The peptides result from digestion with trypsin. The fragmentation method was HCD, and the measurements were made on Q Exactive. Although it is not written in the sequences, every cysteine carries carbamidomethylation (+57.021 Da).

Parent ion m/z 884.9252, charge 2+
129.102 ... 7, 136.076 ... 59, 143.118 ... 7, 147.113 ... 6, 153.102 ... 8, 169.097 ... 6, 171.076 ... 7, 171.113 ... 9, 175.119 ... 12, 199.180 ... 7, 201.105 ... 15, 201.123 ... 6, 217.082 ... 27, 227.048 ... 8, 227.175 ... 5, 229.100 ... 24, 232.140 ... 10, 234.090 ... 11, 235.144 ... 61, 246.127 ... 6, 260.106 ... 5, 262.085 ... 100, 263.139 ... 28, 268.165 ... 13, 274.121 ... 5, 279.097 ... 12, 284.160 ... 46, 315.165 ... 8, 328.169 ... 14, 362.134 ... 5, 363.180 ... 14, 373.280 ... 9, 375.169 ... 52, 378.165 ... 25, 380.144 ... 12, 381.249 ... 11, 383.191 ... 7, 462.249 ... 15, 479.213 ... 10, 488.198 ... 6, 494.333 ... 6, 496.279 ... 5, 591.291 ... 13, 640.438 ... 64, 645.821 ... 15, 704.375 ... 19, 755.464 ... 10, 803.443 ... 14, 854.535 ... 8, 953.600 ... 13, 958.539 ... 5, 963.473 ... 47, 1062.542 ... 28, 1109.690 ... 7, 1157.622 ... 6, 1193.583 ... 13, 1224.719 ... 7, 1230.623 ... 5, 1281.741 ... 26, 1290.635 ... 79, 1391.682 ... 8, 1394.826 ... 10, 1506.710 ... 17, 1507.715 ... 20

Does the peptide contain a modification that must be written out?
The answer is no.

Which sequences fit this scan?
VYDTPMVCVLEVMGR (confidence 0.99)

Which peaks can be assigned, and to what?
y1 (175.119), y2 (232.140), y3 (363.180), y4 (462.249), y5 (591.291), y6 (704.375), y7 (803.443), y8 (963.473), y9 (1062.542), y10 (1193.583), y11 (1290.635), y11^2 (645.821), y12 (1391.682), y13 (1506.710), b2 (263.139), b3 (378.165), b4 (479.213), a2 (235.144), internal-PM-CO (201.105), internal-DT (217.082), internal-PM (229.100), internal-VC (260.106), internal-YD (279.097), internal-PMV (328.169), internal-YDT-H2O (362.134), internal-YDT (380.144), internal-PMVC (488.198), imm Y (136.076), y13 iso1 (1507.715)

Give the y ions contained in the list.
y1, y2, y3, y4, y5, y6, y7, y8, y9, y10, y11, y12 and y13.

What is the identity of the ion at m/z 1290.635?
m/z 1290.635 corresponds to y11, i.e. the last 11 residues (PMVCVLEVMGR), charge 1+.